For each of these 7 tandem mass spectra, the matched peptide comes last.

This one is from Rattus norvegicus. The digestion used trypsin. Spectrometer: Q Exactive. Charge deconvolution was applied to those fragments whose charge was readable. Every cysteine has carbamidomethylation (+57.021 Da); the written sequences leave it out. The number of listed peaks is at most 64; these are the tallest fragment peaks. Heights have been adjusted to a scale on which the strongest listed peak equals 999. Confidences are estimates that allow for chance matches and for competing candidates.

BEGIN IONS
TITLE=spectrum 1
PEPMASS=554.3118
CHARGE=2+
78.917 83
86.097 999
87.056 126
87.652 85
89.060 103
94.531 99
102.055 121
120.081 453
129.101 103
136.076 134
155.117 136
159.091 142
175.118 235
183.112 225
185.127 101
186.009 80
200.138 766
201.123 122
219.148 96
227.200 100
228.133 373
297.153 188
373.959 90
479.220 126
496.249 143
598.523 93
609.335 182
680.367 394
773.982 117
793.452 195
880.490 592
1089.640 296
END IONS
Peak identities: 175.118 is y1 +R, 496.249 is y4 +FSS, 609.335 is y5 +I, 680.367 is y6 +A, 793.452 is y7 +L, 880.490 is y8 +S, 228.133 is b2 +NL, 479.220 is y4-17, 297.153 is b3-18, 87.056 is a1, 200.138 is a2, 183.112 is internal-LS-18, 185.127 is internal-LA, 201.123 is internal-LS, 86.097 is imm L/I, 120.081 is imm F
Best hit: NLSLAIFSSR, 99%
Modifications: none
Precursor error: +0.6 ppm
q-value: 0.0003

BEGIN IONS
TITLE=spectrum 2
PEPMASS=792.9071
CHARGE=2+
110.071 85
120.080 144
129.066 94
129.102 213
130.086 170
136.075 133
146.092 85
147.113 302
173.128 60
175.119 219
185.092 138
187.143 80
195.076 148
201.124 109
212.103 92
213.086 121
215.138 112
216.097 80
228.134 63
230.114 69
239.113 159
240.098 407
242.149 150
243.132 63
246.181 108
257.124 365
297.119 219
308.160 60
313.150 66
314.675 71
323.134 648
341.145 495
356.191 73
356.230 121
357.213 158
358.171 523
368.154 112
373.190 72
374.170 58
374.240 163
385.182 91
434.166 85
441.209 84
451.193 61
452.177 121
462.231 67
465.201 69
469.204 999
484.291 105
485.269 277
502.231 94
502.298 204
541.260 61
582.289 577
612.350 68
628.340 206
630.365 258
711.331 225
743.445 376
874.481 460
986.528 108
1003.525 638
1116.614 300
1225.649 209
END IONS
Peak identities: 147.113 is y1 +K, 246.181 is y2 +V, 374.240 is y3 +Q, 502.298 is y4 +Q, 743.445 is y6 +LQ, 874.481 is y7 +M, 1003.525 is y8 +E, 1116.614 is y9 +L, 213.086 is b2 +[Gln->pyro-Glu]-QT, 341.145 is b3 +Q, 469.204 is b4 +Q, 582.289 is b5 +L, 711.331 is b6 +E, 129.102 is y1-18, 130.086 is y1-17, 356.230 is y3-18, 357.213 is y3-17, 484.291 is y4-18, 485.269 is y4-17, 195.076 is b2-18, 323.134 is b3-18, 451.193 is b4-18, 452.177 is b4-17, 185.092 is a2, 313.150 is a3, 441.209 is a4, 212.103 is internal-TQ-18, 215.138 is internal-LE-28, 228.134 is internal-QV, 230.114 is internal-TQ, 242.149 is internal-QL, 243.132 is internal-LE, 257.124 is internal-QQ, 356.191 is internal-QQV, 358.171 is internal-TQQ, 373.190 is internal-MLQ, 385.182 is internal-QQQ, 502.231 is internal-QLEM
Best hit: [Gln->pyro-Glu]-QTQQLEMLQQQVK, 99%
Modifications: cyclisation to pyroglutamate on the N-terminus
Precursor error: +1.2 ppm
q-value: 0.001

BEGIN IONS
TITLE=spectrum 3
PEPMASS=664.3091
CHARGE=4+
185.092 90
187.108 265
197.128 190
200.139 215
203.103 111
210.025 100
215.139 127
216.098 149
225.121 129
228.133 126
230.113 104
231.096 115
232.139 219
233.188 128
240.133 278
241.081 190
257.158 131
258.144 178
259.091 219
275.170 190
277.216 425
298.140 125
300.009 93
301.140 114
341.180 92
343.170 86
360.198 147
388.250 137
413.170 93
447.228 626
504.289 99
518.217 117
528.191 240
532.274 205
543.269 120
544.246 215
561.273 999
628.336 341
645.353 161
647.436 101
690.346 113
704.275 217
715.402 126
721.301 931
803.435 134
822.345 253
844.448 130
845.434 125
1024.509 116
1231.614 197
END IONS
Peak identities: 232.139 is y2 +GR, 360.198 is y3 +Q, 447.228 is y4 +S, 561.273 is y5 +N, 721.301 is y6 +C, 822.345 is y7 +T, 187.108 is b2 +VS, 258.144 is b3 +A, 343.170 is y3-17, 544.246 is y5-17, 704.275 is y6-17, 240.133 is b3-18, 341.180 is b4-18, 197.128 is internal-PV, 203.103 is internal-TE-28, 216.098 is internal-SQ, 231.096 is internal-TE, 298.140 is internal-PAE, 528.191 is internal-PAEDD
Best hit: VSATENSLVAHPVPAEDDTCNSQGR, 90%
Modifications: only the fixed ones
Precursor error: +1.3 ppm
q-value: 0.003

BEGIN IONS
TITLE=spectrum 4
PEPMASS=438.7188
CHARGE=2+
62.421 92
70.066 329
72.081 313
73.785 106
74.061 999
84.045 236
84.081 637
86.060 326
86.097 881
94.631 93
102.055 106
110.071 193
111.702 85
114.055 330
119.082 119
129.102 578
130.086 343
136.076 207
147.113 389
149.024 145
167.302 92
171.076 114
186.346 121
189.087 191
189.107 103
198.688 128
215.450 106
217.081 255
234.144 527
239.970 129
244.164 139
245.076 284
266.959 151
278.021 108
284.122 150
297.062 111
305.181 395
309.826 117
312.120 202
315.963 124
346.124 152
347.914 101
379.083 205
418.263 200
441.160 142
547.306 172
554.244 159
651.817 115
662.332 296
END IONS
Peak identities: 147.113 is y1 +K, 234.144 is y2 +S, 305.181 is y3 +A, 418.263 is y4 +L, 547.306 is y5 +E, 662.332 is y6 +D, 114.055 is b1 +[Acetyl]-A, 129.102 is y1-18, 130.086 is y1-17, 312.120 is b3-18, 441.160 is b4-18, 554.244 is b5-18, 86.060 is a1, 346.124 is internal-TDE, 74.061 is imm T, 84.045 is imm E-18, 84.081 is imm K-17, 86.097 is imm L/I, 102.055 is imm E
Best hit: [Acetyl]-ATDELASK, 99%
Modifications: acetylation on the N-terminus
Precursor error: -0.7 ppm
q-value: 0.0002

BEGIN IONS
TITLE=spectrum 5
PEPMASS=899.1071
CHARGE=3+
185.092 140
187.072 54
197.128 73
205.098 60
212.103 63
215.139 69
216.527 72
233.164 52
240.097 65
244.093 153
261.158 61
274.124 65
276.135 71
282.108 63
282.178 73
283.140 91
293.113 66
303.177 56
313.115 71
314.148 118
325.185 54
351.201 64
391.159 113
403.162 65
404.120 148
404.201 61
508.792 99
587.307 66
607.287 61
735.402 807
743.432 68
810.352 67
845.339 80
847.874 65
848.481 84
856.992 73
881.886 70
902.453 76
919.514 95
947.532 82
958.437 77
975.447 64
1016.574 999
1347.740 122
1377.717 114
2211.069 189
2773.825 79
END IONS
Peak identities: 351.201 is y3 +GFK, 735.402 is y7, 848.481 is y8 +L, 919.514 is y9 +A, 1016.574 is y10 +P, 508.792 is y10^2+, 1347.740 is y13 +PSF, 244.093 is b2 +NE, 404.120 is b3 +C, 845.339 is b8, 958.437 is b9 +L, 185.092 is internal-PS, 205.098 is internal-GF, 233.164 is internal-LF-28, 261.158 is internal-LF, 276.135 is internal-FQ, 282.178 is internal-PAL, 391.159 is internal-FQD, 403.162 is internal-ECL
Best hit: NECLEAGALFQDPSFPALPSSLGFK, 90%
Modifications: only the fixed ones
Precursor error: -0.2 ppm
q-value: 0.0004

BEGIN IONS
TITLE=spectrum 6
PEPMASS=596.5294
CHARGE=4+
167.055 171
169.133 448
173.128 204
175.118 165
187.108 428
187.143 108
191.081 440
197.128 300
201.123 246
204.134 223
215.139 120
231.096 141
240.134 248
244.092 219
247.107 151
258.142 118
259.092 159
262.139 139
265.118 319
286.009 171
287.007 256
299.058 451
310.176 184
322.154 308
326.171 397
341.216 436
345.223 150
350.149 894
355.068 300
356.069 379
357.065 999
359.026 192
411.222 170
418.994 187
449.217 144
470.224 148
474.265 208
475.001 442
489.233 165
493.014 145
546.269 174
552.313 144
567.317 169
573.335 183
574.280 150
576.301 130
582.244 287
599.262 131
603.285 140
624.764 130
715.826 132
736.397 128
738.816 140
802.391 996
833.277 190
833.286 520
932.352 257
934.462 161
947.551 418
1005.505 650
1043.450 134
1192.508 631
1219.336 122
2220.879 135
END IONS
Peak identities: 204.134 is y2 +GK, 576.301 is y5 +DKE, 802.391 is y7 +PE, 350.149 is b2 +YW, 449.217 is b3 +V, 546.269 is b4 +P, 187.108 is y2-17, 322.154 is a2
Best hit: YWVPVEYEEEEKPEDKEGK, 90%
Modifications: none
Precursor error: -0.8 ppm
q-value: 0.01

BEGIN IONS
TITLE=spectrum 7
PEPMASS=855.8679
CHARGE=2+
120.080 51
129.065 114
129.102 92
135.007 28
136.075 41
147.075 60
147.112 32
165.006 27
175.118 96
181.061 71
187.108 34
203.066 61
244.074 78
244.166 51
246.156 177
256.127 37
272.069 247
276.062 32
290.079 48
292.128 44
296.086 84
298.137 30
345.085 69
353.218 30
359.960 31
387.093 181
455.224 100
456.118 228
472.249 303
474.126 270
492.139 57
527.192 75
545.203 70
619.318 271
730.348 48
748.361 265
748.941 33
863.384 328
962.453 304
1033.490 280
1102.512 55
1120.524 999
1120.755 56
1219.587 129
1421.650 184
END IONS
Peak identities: 175.118 is y1 +R, 246.156 is y2 +A, 472.249 is y4 +PE, 619.318 is y5 +F, 748.361 is y6 +E, 863.384 is y7 +D, 962.453 is y8 +V, 1033.490 is y9 +A, 1120.524 is y10 +S, 1219.587 is y11 +V, 1421.650 is y13 +DS, 290.079 is b2 +EC, 492.139 is b4 +DS, 455.224 is y4-17, 730.348 is y6-18, 1102.512 is y10-18, 272.069 is b2-18, 387.093 is b3-18, 474.126 is b4-18, 187.108 is internal-SV, 203.066 is internal-DS, 276.062 is internal-CD, 298.137 is internal-PEA, 120.080 is imm F
Best hit: ECDSVSAVDEFPEAR, 99%
Modifications: only the fixed ones
Precursor error: +0.6 ppm
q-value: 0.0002